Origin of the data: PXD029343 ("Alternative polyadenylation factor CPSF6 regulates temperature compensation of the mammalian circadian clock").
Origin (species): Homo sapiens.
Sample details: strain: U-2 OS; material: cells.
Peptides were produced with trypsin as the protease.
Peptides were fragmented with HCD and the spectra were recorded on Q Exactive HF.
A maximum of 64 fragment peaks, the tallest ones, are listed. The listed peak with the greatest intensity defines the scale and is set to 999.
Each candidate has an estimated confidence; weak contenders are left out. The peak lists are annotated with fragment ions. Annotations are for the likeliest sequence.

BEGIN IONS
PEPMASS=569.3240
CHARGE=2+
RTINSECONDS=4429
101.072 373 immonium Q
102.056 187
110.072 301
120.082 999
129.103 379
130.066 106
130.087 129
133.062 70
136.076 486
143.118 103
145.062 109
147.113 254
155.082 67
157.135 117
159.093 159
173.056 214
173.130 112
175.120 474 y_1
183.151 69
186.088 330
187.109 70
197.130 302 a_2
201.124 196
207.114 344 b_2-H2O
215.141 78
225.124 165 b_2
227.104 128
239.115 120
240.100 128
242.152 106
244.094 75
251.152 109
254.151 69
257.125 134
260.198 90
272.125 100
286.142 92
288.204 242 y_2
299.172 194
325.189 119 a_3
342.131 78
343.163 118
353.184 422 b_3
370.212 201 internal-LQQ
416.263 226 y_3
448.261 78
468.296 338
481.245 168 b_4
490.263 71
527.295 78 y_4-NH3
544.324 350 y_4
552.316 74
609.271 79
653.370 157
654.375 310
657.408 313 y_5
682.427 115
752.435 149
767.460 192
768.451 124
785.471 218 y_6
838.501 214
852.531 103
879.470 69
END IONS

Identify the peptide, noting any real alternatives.
#1 [-17.0265]-QLQQLQQLR 0.99

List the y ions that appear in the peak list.
y1, y2, y3, y4, y5 and y6.